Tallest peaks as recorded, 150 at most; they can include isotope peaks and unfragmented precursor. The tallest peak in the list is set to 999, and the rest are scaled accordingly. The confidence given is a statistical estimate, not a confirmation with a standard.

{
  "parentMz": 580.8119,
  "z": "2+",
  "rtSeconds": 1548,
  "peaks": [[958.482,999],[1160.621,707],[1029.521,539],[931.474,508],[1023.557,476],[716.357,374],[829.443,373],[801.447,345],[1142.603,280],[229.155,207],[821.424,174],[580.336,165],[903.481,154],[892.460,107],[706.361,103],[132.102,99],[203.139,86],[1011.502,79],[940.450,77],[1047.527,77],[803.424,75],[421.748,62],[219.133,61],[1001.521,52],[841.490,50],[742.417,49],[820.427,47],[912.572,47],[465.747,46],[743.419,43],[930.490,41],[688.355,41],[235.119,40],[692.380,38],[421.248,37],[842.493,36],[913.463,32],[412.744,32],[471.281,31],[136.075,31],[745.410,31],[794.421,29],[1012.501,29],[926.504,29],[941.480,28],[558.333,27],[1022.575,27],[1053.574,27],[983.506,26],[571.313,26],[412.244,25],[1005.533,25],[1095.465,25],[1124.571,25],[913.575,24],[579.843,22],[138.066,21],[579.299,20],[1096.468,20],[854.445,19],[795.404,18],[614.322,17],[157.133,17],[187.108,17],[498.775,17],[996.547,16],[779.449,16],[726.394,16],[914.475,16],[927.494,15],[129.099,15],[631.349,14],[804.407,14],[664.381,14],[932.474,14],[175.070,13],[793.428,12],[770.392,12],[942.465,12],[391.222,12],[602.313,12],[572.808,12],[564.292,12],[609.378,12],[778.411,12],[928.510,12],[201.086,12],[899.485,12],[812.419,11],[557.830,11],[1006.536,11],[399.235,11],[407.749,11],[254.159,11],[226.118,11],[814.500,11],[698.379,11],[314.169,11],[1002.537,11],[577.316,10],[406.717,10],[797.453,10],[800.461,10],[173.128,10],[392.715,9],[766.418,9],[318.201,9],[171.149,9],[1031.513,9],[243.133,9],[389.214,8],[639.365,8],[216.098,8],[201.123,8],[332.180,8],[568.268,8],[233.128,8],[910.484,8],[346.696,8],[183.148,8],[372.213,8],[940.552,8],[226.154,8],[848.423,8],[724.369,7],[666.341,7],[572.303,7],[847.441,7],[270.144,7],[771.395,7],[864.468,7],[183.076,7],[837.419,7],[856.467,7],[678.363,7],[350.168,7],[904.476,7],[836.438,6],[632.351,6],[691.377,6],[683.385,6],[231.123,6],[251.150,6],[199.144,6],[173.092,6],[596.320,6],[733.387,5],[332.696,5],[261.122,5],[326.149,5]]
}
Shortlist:
1. HPRPNNIEAI: confident
PTMs: none; Elemental formula: C50H81N17O15; Monoisotopic mass: 1159.6098 Da; Precursor error: -0.5 ppm; Backbone bonds with an ion: 8 of 9; Organism: Homo sapiens; Neutral mass: 1159.609 Da
Ions assigned: 132.102 [y1]; 203.139 [y2]; 332.180 [y3]; 926.504 [y8]; 1023.557 [y9]; 235.119 [b2]; 391.222 [b3]; 602.313 [b5]; 716.357 [b6]; 829.443 [b7]; 958.482 [b8]; 1029.521 [b9]; 314.169 [y3-H2O]; 350.168 [b6-NH3^2+]; 812.419 [b7-NH3]; 1011.502 [b9-H2O]; 801.447 [a7]; 930.490 [a8]; 1001.521 [a9]; 572.303 [parent-NH3^2+]; 1160.621 [parent]; 173.092 [internal EA-CO]; 183.076 [internal EA-H2O]; 201.086 [internal EA]; 243.133 [internal IE]; 254.159 [internal PR]; 568.268 [internal PNNIE]; 579.299 [internal PRPNN]; 692.380 [internal PRPNNI]; 1012.501 [b9-H2O isotope]

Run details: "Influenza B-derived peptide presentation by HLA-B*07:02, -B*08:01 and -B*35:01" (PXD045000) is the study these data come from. Sample species: Homo sapiens. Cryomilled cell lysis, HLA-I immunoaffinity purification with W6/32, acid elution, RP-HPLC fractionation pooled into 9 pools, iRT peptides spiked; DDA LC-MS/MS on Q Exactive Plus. The sample: strain: C1R.B*07:02; material: B-lymphoblastoid cells; genotype: transfected with HLA-B*07:02; treatment: uninfected; extract: HLA class I peptides immunopurified with W6/32 antibody; fraction: pool 2. Which protease was used? None; the peptides were measured undigested.